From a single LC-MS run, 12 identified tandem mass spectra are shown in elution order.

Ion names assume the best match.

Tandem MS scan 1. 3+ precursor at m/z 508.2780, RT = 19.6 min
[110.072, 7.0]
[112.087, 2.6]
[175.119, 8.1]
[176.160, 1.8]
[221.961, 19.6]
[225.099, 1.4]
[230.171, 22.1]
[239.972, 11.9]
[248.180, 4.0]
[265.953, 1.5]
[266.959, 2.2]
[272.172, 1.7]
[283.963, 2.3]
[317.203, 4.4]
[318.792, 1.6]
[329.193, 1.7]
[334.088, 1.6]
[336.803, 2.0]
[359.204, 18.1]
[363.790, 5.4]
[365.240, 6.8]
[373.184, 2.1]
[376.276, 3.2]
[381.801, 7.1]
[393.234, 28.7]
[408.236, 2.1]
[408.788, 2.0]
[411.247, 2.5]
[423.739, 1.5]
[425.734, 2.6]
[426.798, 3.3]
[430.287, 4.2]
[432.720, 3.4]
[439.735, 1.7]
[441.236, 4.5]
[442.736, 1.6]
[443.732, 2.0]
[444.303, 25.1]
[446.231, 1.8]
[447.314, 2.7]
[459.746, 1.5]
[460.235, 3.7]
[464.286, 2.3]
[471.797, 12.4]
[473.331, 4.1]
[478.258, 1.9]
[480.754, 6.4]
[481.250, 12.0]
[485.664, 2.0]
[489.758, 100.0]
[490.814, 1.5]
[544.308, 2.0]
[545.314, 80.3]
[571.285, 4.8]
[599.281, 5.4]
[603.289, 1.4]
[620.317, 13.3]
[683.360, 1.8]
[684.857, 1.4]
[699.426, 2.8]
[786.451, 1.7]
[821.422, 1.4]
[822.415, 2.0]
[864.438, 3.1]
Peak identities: 112.087 immonium R-NH3 | 175.119 y1 | 230.171 tag ion | 272.172 y2 | 317.203 b1 | 359.204 y3 | 408.236 int PPGR | 430.287 b2 | 432.720 y8-NH3(2+) | 441.236 y8(2+) | 480.754 y9-H2O(2+) | 481.250 y9-NH3(2+) | 489.758 y9(2+) | 545.314 b3 | 571.285 y5 | 620.317 int PPGRPD | 864.438 y8-NH3
Matches: {"[TMT6plex]-SLDPPGRPDSPR": "firm, 99%"}
Mods: a TMT 6/10/11-plex tag on the N-terminus; Formula: C62[13C]4H108N19[15N]O21; Organism: Mus musculus; Cleavage: one end was not made by the enzyme

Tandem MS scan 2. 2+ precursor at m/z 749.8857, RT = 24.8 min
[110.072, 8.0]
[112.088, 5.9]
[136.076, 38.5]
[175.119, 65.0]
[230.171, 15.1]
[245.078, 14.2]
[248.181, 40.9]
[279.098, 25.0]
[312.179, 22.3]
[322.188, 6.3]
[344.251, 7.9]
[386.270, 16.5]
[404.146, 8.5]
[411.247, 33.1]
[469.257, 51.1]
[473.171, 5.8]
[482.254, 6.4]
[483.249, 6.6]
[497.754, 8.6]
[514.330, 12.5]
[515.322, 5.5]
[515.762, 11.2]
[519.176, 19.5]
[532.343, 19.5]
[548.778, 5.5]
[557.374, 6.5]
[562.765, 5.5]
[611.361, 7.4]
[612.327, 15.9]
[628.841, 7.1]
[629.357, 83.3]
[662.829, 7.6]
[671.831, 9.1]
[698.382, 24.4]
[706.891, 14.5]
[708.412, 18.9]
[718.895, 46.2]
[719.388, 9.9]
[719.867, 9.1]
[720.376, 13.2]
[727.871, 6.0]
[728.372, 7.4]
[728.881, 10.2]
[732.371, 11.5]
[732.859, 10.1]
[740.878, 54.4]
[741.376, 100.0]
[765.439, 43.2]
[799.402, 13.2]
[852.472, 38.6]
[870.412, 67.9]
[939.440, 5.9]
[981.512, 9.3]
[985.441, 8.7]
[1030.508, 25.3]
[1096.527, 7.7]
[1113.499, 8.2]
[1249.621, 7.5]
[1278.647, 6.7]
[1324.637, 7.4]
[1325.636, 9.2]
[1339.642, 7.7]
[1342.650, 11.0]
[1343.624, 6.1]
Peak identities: 112.088 immonium R-NH3 | 175.119 y1 | 230.171 tag ion | 322.188 y2 | 386.270 b1 | 469.257 y3 | 514.330 b2 | 515.762 b7(2+) | 612.327 b3-NH3 | 629.357 b3 | 662.829 b9(2+) | 740.878 parent-H2O(2+) | 741.376 parent-NH3(2+) | 870.412 y7 | 985.441 y8 | 1030.508 b7 | 1113.499 y9
Matches: {"[TMT6plex]-RQN[Deamidated]GQTDFFR": "firm, 98%"}
Mods: a TMT 6/10/11-plex tag on the N-terminus and deamidation on N3; Formula: C62[13C]4H100N19[15N]O20; Organism: Mus musculus

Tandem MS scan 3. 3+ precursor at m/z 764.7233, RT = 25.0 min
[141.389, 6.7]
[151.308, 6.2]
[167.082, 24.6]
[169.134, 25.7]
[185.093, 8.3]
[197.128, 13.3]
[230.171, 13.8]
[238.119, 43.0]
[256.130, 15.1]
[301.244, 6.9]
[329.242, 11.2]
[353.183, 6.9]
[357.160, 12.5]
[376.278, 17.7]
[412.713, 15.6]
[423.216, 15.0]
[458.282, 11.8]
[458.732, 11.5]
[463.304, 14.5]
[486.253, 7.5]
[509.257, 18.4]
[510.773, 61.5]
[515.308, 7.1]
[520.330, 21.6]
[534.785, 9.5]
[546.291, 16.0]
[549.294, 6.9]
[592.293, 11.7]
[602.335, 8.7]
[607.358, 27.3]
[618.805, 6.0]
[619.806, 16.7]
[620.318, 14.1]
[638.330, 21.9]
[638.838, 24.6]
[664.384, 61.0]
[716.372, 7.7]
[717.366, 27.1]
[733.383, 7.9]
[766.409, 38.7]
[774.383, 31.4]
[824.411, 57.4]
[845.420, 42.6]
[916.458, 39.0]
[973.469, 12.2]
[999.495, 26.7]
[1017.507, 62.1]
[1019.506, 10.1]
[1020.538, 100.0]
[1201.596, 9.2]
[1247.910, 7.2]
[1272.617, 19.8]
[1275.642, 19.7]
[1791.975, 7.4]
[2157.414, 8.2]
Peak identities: 167.082 int PS-H2O | 169.134 int PV-CO | 185.093 int PS | 197.128 int PV | 230.171 tag ion | 238.119 int PSA-H2O | 256.130 int PSA | 301.244 a1 | 329.242 b1 | 353.183 int PSAP | 357.160 int PVC[Carbamidomethyl] | 376.278 y1 | 412.713 y6(2+) | 458.282 b2 | 463.304 y2 | 510.773 y8(2+) | 515.308 b3 | 520.330 y3 | 546.291 y9(2+) | 602.335 b4 | 607.358 y4 | 638.330 y11(2+) | 664.384 y5 | 717.366 b5 | 774.383 b6 | 824.411 y6 | 845.420 b7 | 916.458 b8 | 973.469 y19-H2O(2+) | 999.495 b9-H2O | 1017.507 b9 | 1020.538 y8 | 1201.596 b11 | 1272.617 b12 | 1275.642 y11
Matches: {"[TMT6plex]-VEGSN[Deamidated]GAATPSAPVC[Carbamidomethyl]GSGSK[TMT6plex]": "firm, 98%"}
Mods: a TMT 6/10/11-plex tag on the N-terminus, deamidation on N5, carbamidomethylation on C15 and a TMT 6/10/11-plex tag on K20; Formula: C89[13C]8H160N24[15N]2O35S; Organism: Mus musculus

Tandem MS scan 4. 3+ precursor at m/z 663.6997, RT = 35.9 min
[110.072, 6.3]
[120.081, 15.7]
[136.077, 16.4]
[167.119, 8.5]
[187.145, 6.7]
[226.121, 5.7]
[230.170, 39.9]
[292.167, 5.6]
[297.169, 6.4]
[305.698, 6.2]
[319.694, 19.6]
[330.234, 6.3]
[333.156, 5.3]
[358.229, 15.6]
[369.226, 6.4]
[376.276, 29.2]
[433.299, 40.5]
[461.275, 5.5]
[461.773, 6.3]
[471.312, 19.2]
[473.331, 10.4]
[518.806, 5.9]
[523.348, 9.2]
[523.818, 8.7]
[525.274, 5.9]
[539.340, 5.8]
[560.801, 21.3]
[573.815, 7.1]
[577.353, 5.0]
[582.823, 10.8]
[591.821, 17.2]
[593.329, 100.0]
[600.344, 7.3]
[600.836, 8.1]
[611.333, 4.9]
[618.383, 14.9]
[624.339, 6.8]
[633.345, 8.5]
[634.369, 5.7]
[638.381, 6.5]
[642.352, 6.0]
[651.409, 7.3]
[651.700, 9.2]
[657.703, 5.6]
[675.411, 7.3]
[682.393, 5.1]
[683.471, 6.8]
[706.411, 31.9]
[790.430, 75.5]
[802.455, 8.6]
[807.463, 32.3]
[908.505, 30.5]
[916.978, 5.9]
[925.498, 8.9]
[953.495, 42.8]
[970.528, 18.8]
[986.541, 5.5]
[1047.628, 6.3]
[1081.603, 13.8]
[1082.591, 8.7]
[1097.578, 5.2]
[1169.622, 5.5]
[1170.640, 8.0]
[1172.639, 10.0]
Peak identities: 120.081 immonium F | 136.077 immonium Y | 230.170 tag ion | 297.169 y3(2+) | 376.276 y1 | 433.299 y2 | 582.823 b8-H2O(2+) | 591.821 b8(2+) | 593.329 y3 | 633.345 b9-H2O(2+) | 642.352 b9(2+) | 657.703 parent-H2O(3+) | 706.411 y4 | 790.430 y5-NH3 | 807.463 y5 | 908.505 y6 | 1081.603 b7
Matches: {"QIFGDYK[TMT6plex]TTIC[Carbamidomethyl]GK[TMT6plex]": "firm, 99%"}
Mods: a TMT 6/10/11-plex tag on K7, carbamidomethylation on C11 and a TMT 6/10/11-plex tag on K13; Formula: C84[13C]8H147N19[15N]2O25S; Organism: Mus musculus

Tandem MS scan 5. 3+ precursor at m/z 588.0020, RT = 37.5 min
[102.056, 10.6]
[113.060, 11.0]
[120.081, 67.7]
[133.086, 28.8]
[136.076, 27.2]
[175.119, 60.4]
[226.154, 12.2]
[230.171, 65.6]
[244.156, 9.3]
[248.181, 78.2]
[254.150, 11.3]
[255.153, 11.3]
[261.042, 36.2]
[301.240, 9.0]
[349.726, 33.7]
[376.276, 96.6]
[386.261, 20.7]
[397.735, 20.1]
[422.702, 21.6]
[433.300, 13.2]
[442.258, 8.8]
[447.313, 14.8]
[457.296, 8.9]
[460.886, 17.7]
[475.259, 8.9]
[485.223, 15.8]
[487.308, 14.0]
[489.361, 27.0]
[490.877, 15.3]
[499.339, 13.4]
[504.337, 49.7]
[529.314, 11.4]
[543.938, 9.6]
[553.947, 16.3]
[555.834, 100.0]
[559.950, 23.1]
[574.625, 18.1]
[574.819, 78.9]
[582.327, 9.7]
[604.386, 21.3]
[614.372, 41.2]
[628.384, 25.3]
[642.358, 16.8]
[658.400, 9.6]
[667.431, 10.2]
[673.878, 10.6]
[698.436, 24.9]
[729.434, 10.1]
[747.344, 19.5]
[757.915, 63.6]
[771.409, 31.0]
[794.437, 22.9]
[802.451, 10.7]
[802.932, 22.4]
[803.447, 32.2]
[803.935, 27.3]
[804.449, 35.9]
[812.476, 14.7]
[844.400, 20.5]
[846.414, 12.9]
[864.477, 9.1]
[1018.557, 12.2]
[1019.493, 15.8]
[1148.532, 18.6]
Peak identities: 102.056 immonium E | 230.171 tag ion | 376.276 y1 | 489.361 y2 | 529.314 b3 | 582.327 parent-NH3(3+) | 604.386 y3 | 628.384 b4 | 673.878 y10(2+) | 729.434 b5 | 812.476 b6-H2O
Matches: {"[TMT6plex]-EGIVTTAEQDIK[TMT6plex]": "good, 85%"}
Mods: a TMT 6/10/11-plex tag on the N-terminus and a TMT 6/10/11-plex tag on K12; Formula: C71[13C]8H134N16[15N]2O26

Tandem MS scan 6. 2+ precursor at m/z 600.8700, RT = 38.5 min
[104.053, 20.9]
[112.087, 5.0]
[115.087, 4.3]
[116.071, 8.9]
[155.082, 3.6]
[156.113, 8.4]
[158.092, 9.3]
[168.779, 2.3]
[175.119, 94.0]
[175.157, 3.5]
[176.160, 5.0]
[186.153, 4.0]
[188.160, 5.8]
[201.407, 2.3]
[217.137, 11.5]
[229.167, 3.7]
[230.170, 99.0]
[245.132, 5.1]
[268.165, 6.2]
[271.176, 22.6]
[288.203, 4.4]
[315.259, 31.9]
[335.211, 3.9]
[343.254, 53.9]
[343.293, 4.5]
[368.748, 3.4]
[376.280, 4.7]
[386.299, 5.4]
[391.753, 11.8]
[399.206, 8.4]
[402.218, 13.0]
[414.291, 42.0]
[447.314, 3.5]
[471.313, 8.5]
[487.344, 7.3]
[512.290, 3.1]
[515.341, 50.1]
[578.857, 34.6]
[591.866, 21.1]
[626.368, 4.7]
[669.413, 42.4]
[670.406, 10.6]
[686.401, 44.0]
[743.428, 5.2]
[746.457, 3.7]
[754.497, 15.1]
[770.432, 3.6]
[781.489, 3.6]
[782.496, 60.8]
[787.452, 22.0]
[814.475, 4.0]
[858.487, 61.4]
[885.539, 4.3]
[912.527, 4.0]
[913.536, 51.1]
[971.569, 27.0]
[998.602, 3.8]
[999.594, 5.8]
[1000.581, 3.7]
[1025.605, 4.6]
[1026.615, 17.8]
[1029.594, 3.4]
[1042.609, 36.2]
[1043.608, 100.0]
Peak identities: 104.053 immonium M | 112.087 immonium R-NH3 | 155.082 int PG | 158.092 y1-NH3 | 175.119 y1 | 217.137 int LM-CO | 230.170 tag ion | 245.132 int LM | 268.165 int PGL | 271.176 y2-NH3 | 288.203 y2 | 315.259 a1 | 343.254 b1 | 386.299 a2 | 399.206 int PGLM | 402.218 y3-NH3 | 414.291 b2 | 487.344 a3 | 512.290 int PGLMI | 515.341 b3 | 591.866 parent-H2O(2+) | 669.413 b5 | 686.401 y6 | 754.497 a6 | 782.496 b6 | 787.452 y7 | 858.487 y8 | 885.539 a7 | 913.536 b7 | 1026.615 b8
Matches: {"[TMT6plex]-LATPGLMIR": "firm, 99%"}
Mods: a TMT 6/10/11-plex tag on the N-terminus; Formula: C51[13C]4H98N13[15N]O13S; Organism: Mus musculus

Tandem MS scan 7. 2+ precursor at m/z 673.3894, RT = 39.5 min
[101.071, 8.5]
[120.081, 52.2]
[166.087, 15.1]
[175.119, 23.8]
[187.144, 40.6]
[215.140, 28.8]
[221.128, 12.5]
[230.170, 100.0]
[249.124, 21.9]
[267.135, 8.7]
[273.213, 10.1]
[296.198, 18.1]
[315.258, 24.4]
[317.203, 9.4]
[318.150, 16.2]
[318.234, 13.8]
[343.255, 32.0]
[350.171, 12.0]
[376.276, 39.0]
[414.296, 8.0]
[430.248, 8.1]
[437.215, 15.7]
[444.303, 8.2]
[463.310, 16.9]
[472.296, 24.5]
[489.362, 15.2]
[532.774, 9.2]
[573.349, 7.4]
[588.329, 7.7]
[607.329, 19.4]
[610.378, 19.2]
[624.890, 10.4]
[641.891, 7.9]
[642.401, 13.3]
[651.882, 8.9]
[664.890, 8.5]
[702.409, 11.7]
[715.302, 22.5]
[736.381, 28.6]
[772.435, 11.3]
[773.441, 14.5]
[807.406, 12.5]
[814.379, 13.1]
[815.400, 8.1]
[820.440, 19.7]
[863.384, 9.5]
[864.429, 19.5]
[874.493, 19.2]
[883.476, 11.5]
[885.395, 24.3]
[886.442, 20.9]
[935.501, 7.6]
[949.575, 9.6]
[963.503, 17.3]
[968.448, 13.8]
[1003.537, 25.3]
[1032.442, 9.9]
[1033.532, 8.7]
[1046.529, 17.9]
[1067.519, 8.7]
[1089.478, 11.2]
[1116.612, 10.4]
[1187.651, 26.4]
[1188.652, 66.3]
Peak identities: 120.081 immonium F | 230.170 tag ion | 315.258 a1 | 343.255 b1 | 376.276 y1 | 444.303 a2 | 463.310 y2 | 472.296 b2 | 573.349 b3 | 610.378 y3 | 664.890 parent-NH3(2+) | 773.441 y4 | 874.493 y5 | 883.476 b5 | 1003.537 y6
Matches: {"[TMT6plex]-IETYFSK[TMT6plex]": "firm, 99%"}
Mods: a TMT 6/10/11-plex tag on the N-terminus and a TMT 6/10/11-plex tag on K7; Formula: C58[13C]8H102N10[15N]2O17; Organism: Mus musculus; Cleavage: one end was not made by the enzyme

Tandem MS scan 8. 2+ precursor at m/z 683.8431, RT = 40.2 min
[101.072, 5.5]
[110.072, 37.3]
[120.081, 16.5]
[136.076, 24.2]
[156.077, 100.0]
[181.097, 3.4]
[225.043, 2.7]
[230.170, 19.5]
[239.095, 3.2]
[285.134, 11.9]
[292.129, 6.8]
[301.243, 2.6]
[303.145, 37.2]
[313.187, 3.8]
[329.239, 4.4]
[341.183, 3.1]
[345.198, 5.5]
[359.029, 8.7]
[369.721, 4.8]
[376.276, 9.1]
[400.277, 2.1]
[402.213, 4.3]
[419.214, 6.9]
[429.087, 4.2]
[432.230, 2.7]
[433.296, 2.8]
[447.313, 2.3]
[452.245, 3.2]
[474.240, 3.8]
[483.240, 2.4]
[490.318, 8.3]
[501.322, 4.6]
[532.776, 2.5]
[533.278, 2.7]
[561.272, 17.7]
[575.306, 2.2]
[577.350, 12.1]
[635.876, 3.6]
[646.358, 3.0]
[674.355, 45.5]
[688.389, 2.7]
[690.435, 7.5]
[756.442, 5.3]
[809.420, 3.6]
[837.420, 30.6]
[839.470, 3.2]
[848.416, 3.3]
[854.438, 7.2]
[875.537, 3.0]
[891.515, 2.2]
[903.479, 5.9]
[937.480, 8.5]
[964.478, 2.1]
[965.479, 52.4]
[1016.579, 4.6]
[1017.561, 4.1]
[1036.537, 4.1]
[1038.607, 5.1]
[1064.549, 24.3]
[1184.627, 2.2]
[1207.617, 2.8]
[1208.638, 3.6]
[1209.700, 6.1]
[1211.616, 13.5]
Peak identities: 101.072 immonium Q | 110.072 immonium H | 120.081 immonium F | 136.076 immonium Y | 156.077 y1 | 230.170 tag ion | 285.134 y2-H2O | 292.129 int YQ | 303.145 y2 | 345.198 b1 | 402.213 y3 | 432.230 b2 | 533.278 a3 | 561.272 b3 | 646.358 a4 | 674.355 b4 | 809.420 a5 | 837.420 b5 | 937.480 a6 | 965.479 b6 | 1064.549 b7 | 1211.616 b8
Matches: {"[TMT6plex]-DSELYQVFH": "firm, 99%"}
Mods: a TMT 6/10/11-plex tag on the N-terminus; Formula: C60[13C]4H92N13[15N]O19; Organism: Mus musculus; Cleavage: one end was not made by the enzyme

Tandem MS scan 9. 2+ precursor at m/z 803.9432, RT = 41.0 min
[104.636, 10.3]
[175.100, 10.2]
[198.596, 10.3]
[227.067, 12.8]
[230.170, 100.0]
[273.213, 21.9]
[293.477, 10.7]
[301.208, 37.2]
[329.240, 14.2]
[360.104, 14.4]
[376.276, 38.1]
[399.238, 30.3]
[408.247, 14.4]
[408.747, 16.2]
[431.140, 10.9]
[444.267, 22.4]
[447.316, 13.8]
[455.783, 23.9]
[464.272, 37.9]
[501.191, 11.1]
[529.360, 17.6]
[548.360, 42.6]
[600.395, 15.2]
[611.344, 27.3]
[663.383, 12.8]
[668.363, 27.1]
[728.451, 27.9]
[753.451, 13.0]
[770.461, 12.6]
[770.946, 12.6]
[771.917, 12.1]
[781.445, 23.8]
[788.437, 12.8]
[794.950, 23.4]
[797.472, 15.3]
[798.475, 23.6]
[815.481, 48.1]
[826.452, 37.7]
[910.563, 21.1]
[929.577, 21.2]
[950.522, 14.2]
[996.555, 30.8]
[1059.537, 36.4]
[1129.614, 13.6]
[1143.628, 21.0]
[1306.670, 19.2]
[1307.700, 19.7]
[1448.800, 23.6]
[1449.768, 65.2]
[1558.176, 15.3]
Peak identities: 230.170 tag ion | 273.213 a1 | 301.208 b1 | 376.276 y1 | 447.316 y2 | 464.272 b2 | 548.360 y3 | 611.344 b3 | 663.383 y4 | 668.363 b4 | 753.451 a5 | 781.445 b5 | 794.950 parent-H2O(2+) | 826.452 y5 | 996.555 y7 | 1059.537 b7 | 1143.628 y8
Matches: {"[TMT6plex]-AYFGIYDTAK[TMT6plex]": "firm, 99%"}
Mods: a TMT 6/10/11-plex tag on the N-terminus and a TMT 6/10/11-plex tag on K10; Formula: C71[13C]8H117N13[15N]2O20; Organism: Mus musculus; Cleavage: one end was not made by the enzyme

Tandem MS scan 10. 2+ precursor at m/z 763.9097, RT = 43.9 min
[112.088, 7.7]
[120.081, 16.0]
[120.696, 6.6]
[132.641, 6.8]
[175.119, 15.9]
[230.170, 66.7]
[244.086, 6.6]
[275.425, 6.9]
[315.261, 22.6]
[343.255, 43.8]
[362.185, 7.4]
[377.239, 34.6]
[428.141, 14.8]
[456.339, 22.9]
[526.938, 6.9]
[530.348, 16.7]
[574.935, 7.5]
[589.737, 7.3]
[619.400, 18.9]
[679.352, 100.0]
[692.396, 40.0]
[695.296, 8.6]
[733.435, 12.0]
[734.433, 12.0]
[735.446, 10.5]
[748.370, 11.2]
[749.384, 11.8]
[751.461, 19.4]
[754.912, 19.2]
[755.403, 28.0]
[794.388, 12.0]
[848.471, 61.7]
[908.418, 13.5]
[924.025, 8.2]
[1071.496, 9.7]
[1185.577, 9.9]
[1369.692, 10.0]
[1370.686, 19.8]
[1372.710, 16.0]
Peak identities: 112.088 immonium R-NH3 | 120.081 immonium F | 175.119 y1 | 230.170 tag ion | 315.261 a1 | 343.255 b1 | 362.185 y3-NH3 | 456.339 b2 | 619.400 b3 | 679.352 y6 | 733.435 b4 | 754.912 parent-H2O(2+) | 755.403 parent-NH3(2+) | 794.388 y7 | 848.471 b5 | 908.418 y8 | 1071.496 y9
Matches: {"[TMT6plex]-LLYNN[Deamidated]VSNFGR": "firm, 98%"}
Mods: a TMT 6/10/11-plex tag on the N-terminus and deamidation on N5; Formula: C66[13C]4H108N17[15N]O20

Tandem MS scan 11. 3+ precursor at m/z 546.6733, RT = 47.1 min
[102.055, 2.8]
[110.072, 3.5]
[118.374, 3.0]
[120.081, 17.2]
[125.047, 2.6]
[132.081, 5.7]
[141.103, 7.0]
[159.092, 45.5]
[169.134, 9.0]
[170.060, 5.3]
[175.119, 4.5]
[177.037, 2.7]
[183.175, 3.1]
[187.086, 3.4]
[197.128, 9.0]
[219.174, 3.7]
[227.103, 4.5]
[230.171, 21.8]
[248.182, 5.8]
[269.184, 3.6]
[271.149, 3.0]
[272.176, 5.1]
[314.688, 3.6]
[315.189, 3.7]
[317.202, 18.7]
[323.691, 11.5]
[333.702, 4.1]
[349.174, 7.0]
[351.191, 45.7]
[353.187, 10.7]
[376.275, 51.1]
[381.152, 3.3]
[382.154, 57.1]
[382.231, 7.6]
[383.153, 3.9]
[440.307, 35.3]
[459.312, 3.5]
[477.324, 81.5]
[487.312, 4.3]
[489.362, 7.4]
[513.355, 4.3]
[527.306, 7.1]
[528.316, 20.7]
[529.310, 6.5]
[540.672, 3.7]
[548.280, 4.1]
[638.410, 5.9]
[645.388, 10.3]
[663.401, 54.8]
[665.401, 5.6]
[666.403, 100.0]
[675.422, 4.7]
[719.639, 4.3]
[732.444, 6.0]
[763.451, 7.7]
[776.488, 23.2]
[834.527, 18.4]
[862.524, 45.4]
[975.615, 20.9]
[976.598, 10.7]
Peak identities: 102.055 immonium E | 159.092 immonium W | 169.134 int PV-CO | 197.128 int PV | 227.103 int PE | 230.171 tag ion | 323.691 y3-NH3(2+) | 376.275 y1 | 440.307 b2 | 459.312 y2-H2O | 477.324 y2 | 540.672 parent-H2O(3+) | 638.410 a4 | 645.388 y3-H2O | 663.401 y3 | 666.403 b4 | 763.451 b5 | 776.488 y4 | 834.527 a6 | 862.524 b6 | 975.615 b7
Matches: {"[TMT6plex]-PLPEPVLWTK[TMT6plex]": "firm, 99%"}
Mods: a TMT 6/10/11-plex tag on the N-terminus and a TMT 6/10/11-plex tag on K10; Formula: C74[13C]8H130N14[15N]2O18; Organism: Mus musculus

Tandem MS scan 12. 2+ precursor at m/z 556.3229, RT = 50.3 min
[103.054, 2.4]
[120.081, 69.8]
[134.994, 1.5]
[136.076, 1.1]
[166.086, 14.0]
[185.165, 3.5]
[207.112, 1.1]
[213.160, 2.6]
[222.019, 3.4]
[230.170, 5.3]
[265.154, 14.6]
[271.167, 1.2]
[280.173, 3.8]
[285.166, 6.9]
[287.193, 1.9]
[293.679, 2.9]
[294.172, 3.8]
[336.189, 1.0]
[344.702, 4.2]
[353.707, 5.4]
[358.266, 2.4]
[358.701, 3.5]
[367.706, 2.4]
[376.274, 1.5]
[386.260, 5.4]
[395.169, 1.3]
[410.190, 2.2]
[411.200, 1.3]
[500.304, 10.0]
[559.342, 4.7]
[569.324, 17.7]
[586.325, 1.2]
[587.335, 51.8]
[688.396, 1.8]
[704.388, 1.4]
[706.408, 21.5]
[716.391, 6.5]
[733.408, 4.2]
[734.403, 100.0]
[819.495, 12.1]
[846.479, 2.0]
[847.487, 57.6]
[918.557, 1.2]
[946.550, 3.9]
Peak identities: 120.081 immonium F | 166.086 y1 | 185.165 int LV-CO | 213.160 int LV | 230.170 tag ion | 265.154 y2 | 287.193 b1 | 358.266 a2 | 386.260 b2 | 500.304 b3 | 559.342 a4 | 569.324 b4-H2O | 587.335 b4 | 706.408 a5 | 716.391 b5-H2O | 734.403 b5 | 819.495 a6 | 847.487 b6 | 918.557 a7 | 946.550 b7
Matches: {"[TMT6plex]-GVNSFLVF": "firm, 99%"}
Mods: a TMT 6/10/11-plex tag on the N-terminus; Formula: C51[13C]4H83N10[15N]O13; Organism: Mus musculus; Cleavage: one end was not made by the enzyme

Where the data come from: The sample was prepared from Mus musculus. Recorded for this sample: material: brain; tmt mix: wobbler and wild type; fraction: 5. Protease: trypsin. The peptides were measured on Q Exactive.